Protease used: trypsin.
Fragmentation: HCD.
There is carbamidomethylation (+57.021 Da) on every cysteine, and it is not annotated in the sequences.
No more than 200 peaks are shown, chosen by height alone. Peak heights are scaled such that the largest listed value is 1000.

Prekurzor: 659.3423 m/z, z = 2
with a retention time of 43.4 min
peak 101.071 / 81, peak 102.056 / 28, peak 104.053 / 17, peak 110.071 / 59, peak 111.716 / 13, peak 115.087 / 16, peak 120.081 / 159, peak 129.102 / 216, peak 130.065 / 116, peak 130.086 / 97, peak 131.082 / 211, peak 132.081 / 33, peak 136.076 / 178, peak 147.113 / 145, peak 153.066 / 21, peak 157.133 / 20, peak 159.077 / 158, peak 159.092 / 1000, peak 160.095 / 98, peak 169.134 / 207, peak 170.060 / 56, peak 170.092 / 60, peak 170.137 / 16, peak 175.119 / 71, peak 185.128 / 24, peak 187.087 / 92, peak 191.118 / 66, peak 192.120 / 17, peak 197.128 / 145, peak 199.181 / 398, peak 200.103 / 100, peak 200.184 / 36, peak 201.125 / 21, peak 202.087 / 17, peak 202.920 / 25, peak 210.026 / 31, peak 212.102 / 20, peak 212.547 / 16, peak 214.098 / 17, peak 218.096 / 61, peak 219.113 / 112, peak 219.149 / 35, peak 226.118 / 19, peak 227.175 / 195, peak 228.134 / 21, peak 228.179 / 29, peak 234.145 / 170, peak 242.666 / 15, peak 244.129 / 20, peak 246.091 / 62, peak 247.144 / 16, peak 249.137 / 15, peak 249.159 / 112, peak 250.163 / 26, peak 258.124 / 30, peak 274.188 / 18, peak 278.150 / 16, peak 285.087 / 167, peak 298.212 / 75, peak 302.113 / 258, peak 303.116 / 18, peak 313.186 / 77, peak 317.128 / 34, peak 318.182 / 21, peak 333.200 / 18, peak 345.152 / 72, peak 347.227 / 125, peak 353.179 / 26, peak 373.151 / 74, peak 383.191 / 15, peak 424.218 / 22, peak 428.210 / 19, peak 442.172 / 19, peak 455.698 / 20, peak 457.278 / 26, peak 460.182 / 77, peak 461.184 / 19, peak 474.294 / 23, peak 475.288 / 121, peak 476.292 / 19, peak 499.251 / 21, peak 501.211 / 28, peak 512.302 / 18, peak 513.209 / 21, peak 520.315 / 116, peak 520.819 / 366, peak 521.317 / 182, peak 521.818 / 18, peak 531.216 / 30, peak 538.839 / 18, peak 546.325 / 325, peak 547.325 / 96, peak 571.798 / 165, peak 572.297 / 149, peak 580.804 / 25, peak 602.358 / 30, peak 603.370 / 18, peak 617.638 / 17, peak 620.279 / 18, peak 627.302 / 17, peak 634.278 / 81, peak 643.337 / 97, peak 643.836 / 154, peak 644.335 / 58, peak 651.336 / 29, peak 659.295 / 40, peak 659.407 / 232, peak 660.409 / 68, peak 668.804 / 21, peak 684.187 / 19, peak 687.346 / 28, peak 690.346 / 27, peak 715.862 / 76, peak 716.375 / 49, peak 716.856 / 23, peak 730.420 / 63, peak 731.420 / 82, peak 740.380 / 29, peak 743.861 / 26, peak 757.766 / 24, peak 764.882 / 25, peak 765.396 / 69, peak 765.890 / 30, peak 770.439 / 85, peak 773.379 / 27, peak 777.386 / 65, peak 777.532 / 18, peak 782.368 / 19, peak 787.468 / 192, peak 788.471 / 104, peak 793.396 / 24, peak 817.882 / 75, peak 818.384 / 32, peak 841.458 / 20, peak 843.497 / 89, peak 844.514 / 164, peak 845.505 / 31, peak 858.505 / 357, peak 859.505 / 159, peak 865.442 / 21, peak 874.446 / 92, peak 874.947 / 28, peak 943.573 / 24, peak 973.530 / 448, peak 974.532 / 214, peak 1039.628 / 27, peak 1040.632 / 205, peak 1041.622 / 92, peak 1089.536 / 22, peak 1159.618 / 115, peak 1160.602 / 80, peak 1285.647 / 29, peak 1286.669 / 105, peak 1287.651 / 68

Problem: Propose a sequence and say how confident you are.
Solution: SAWDAQIAQLSK
Chance of being right: 99%

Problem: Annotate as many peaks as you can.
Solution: 101.071 [immonium Q], 129.102 [y1-18], 130.086 [y1-17], 131.082 [a2], 147.113 [y1], 159.077 [b2], 159.092 [immonium W], 160.095 [immonium W M+1], 234.145 [y2], 313.186 [AQI internal], 345.152 [b3], 347.227 [y3], 373.151 [AWD internal], 442.172 [b4-18], 457.278 [y4-18], 460.182 [b4], 461.184 [b4 M+1], 475.288 [y4], 476.292 [y4 M+1], 501.211 [WDAQ internal], 513.209 [b5-18], 531.216 [b5], 546.325 [y5], 547.325 [y5 M+1], 571.798 [y10-17^2], 572.297 [y10-17^2 M+1], 770.439 [y7-17], 787.468 [y7], 788.471 [y7 M+1], 858.505 [y8], 859.505 [y8 M+1], 973.530 [y9], 974.532 [y9 M+1], 1159.618 [y10]

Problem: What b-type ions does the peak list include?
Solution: b2, b3, b4 and b5.

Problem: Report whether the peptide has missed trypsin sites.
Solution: No.

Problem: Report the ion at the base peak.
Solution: At m/z 159.092 the ion is immonium W, which denotes the immonium ion of tryptophan.